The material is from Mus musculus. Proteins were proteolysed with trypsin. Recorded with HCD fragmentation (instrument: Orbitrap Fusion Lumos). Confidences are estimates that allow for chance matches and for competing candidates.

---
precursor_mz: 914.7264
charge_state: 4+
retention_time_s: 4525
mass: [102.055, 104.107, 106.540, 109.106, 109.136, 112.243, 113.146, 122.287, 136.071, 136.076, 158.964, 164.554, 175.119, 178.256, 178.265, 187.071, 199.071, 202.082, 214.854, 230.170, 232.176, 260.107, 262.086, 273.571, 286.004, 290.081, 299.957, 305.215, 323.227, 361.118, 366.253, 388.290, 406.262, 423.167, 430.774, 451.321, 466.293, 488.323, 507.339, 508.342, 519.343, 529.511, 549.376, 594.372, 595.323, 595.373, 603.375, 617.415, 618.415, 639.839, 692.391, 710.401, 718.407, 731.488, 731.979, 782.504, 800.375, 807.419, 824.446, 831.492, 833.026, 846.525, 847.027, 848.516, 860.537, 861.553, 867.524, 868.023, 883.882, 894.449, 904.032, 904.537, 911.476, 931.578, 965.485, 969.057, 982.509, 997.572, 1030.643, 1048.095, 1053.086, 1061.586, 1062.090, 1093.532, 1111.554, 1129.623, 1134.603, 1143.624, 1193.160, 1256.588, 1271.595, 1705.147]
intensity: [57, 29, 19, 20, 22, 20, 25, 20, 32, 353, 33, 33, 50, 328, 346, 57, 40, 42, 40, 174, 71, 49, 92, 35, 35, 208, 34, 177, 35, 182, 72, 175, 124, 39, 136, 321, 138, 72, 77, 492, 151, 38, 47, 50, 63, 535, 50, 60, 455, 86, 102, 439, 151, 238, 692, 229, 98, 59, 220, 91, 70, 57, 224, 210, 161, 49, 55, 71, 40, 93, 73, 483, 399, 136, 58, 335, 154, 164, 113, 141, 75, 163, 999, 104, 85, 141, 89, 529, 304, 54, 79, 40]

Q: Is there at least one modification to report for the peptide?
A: Yes. Reportable: a TMTpro tag on the N-terminus, a TMTpro tag on K8, carbamidomethylation on C17 and a TMTpro tag on K25.

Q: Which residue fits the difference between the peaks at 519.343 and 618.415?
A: The gap comes to 99.072. The residue that fits is valine (V), residue mass 99.068.

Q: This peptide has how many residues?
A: Number of residues: 25.

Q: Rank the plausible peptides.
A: [+304.2071]-TLVIEAVK[+304.2071]TEDEGEYVC[+57.0215]EASNDSGK[+304.2071]
Estimated confidence: 0.99

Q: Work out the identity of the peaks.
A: 102.055 is Imm-E, 136.076 is Imm-Y, 187.071 is int EG, 202.082 is int SN, 260.107 is int VC[+57.0215], 262.086 is int C[+57.0215]E-CO, 290.081 is int C[+57.0215]E, 305.215 is cleaved tag, 361.118 is int C[+57.0215]EA, 406.262 is b1, 423.167 is int YVC[+57.0215], 451.321 is y1, 508.342 is y2, 519.343 is b2, 595.373 is y3, 618.415 is b3, 692.391 is y4-H2O, 710.401 is y4, 731.979 is b8++, 782.504 is b9++, 807.419 is y5-NH3, 824.446 is y5, 847.027 is b10++, 860.537 is b5, 894.449 is y6-NH3, 904.537 is b11++, 911.476 is y6, 931.578 is b6, 965.485 is y7-NH3, 969.057 is b12++, 982.509 is y7, 997.572 is b13++, 1030.643 is b7, 1053.086 is b14-H2O++, 1062.090 is b14++, 1111.554 is y8, 1143.624 is b15++, 1193.160 is b16++, 1271.595 is y9

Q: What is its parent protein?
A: Titin (Ttn, A2ASS6), residues 4305 to 4329.

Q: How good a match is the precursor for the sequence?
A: Referenced to the computed m/z of 914.7262, the error is +0.2 ppm.

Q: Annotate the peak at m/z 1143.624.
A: m/z 1143.624 is labelled b15++, which refers to the first 15 residues (TLVIEAVKTEDEGEY), charge 2+.

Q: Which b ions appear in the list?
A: b1, b2, b3, b5, b6, b7, b8, b9, b10, b11, b12, b13, b14, b15 and b16.